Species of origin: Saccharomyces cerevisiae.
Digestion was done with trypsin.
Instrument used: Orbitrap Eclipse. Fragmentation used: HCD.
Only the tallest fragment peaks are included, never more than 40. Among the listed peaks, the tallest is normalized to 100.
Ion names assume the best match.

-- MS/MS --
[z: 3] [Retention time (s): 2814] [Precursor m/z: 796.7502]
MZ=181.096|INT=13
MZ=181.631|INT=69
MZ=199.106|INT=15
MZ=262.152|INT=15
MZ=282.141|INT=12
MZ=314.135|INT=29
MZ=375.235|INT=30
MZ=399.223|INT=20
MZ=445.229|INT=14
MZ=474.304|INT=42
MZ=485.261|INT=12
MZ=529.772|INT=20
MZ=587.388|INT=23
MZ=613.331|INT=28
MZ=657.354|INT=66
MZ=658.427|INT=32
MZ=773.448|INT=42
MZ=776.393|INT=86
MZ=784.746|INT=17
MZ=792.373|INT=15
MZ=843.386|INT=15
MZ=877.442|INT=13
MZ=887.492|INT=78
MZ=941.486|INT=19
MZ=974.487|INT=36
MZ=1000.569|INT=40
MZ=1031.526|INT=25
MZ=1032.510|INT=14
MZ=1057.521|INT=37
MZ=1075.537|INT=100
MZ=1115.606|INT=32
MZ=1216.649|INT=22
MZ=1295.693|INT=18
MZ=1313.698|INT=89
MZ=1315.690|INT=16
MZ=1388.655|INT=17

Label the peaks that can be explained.
y2 262.152
y3 375.235
y4 474.304
y5 587.388
y6 658.427
y7 773.448
y8 887.492
y9 1000.569
y10 1115.606
y11 1216.649
y12 1313.698
y12 2+ 657.354
b5 613.331
b6 776.393
b8 974.487
b9 1075.537
b12 1388.655
y12-H2O 1295.693
b9-H2O 1057.521
int(PT-H2O) 181.096
int(PT) 199.106
int(PTD) 314.135
int(DALV) 399.223

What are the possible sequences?
IVREDYPTTPTDINDALVISR, probability 99%